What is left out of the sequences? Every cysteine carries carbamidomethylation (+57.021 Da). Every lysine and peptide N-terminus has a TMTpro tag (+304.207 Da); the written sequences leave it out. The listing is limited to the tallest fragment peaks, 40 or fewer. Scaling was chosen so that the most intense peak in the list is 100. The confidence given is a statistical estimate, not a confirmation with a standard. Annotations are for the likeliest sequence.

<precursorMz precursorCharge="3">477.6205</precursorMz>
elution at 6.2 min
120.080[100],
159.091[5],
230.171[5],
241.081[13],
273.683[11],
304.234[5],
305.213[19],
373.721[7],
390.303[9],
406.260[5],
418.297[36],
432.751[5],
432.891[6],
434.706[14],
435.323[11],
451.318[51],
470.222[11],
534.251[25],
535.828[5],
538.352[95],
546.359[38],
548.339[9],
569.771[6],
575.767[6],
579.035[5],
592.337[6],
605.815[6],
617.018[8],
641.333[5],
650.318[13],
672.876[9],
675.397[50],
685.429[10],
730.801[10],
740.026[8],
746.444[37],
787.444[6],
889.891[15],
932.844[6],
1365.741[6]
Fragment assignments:
- y1 +K, 451.318
- y2 +S, 538.352
- y3 +F, 685.429
- b1 +L, 418.297
- b2 +Q, 546.359
- b3 +E, 675.397
- b4 +A, 746.444
- a1, 390.303
- Imm-F, 120.080
- whole tag, 305.213
Potential peptides: {"LQEAFSK": "very strong, 99%"}
Mods: only the fixed ones | Formula: C53[13C]14H109N11[15N]4O18 | Monoisotopic mass: 1429.8426 Da | Mass error: -2.1 ppm | Source protein: Dedicator of cytokinesis protein 7 (DOCK7, Q96N67)

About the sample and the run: Sample species: Homo sapiens. Conditions of this sample: run type: fraction series; material: spinal cord tissue; extract: high-pH reversed-phase peptide fraction; fraction: 06. The proteins underwent trypsin digestion. Instrument used: Orbitrap Astral. Fragmentation used: HCD.